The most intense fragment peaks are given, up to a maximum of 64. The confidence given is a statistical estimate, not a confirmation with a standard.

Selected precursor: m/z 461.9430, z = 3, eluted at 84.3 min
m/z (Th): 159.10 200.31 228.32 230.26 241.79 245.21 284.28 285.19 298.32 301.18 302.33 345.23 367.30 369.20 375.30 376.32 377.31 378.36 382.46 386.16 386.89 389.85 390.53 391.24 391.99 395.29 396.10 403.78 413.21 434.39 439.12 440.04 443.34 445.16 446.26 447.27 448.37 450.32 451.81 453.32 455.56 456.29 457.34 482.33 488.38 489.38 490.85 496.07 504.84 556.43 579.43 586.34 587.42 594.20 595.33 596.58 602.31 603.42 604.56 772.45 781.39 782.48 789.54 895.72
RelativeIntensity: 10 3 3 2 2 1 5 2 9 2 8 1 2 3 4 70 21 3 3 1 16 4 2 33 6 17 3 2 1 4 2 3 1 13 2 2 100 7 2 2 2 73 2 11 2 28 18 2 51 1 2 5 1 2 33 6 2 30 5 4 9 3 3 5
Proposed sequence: [+229.1629]-HDLWNIK[+229.1629]
Confidence: very high
Mods: a TMT 6/10/11-plex tag on the N-terminus and a TMT 6/10/11-plex tag on K7
Formula: C59[13C]8H104N14[15N]2O15
Monoisotopic mass: 1382.8076 Da
Precursor mass error: -0.3 ppm
Share of listed intensity explained: 79%
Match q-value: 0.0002
Protein: Pre-rrna-processing protein esf2 (PAPYR_1375, A0ABQ8UST1)
Position in protein: 105-111
Organism: Paratrimastix pyriformis
Measured neutral mass: 1382.807 Da
Residues the ladder does not order: H1-D2
Explained peaks: W immonium = 159.10, b2^2 = 241.79, b3^2 = 298.32, y3^2 = 302.33, y1 = 376.32, y1 13C = 377.31, y4-17^2 = 386.89, b4^2 = 391.24, y4^2 = 395.29, b5^2 = 448.37, precursor-18^3 = 456.29, b2 = 482.33, y2 = 489.38, b6^2 = 504.84, b3 = 595.33, y3 = 603.42, y3 13C = 604.56, y4-17 = 772.45, b4 = 781.39, b4 13C = 782.48, y4 = 789.54

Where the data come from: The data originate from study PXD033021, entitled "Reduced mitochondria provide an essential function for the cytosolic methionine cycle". Source species: Paratrimastix pyriformis. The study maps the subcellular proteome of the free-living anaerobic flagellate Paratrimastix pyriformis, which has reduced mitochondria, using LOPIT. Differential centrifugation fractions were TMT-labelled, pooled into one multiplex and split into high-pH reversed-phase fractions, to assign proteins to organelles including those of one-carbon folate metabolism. Sample conditions: material: cells; tmt channels: differential centrifugation subcellular fractions (LOPIT). Proteolytic enzyme: trypsin. How were the spectra acquired? On Orbitrap Fusion, using CID. MS2 resolution: low (0.5 m/z tolerance).